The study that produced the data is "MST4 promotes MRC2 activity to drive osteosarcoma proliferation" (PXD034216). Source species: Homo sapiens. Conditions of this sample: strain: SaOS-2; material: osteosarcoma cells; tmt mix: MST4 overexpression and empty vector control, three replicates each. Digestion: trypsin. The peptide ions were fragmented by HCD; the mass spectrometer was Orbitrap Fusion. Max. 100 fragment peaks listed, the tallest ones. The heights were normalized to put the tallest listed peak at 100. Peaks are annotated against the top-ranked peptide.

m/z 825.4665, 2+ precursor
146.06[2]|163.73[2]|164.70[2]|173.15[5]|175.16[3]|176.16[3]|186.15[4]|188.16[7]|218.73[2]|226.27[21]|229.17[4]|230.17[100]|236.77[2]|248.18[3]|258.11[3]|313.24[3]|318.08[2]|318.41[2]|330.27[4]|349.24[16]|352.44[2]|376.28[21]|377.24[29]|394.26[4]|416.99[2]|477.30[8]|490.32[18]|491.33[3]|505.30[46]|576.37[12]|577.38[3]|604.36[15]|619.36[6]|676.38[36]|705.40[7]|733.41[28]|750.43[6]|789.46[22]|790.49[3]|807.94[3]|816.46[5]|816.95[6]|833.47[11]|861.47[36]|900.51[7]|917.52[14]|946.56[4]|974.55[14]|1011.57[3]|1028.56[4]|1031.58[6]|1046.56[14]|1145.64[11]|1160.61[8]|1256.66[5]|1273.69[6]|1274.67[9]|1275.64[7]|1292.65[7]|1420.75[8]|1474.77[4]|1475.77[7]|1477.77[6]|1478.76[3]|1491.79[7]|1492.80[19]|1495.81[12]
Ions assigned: y(1) +K(tmt) 376.28, y(2) +N 490.32, y(3) +E 619.36, y(4) +G 676.38, y(5) +I 789.46, y(6) +Q 917.52, y(7) +E 1046.56, y(8) +V 1145.64, y(9) +Q 1273.69, b(1) +(tmt)-F 377.24, b(2) +Q 505.30, b(3) +V 604.36, b(4) +E 733.41, b(5) +Q 861.47, b(6) +I 974.55, b(7) +G 1031.58, b(8) +E 1160.61, b(9) +N 1274.67, y(6)-17 900.51, y(7)-18 1028.56, b(9)-18 1256.66, a(1) 349.24, a(2) 477.30, a(3) 576.37, a(5) 833.47, prec-18^2+ 816.46, prec-17^2+ 816.95, EQ internal 258.11, cleaved tag 230.17
Best candidate: (tmt)-FQVEQIGENK(tmt) (secure, 99%)
PTMs: a TMT 6/10/11-plex tag on the N-terminus and a TMT 6/10/11-plex tag on K10
Calculated monoisotopic mass: 1648.9190 Da
Mass error: -0.3 ppm
Backbone bonds with an ion: 9 of 9
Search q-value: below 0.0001
Protein match: Microtubule-actin cross-linking factor 1, isoforms 6/7 (MACF1, O94854)
Position in protein: 3266-3275
Residues the ladder does not order: none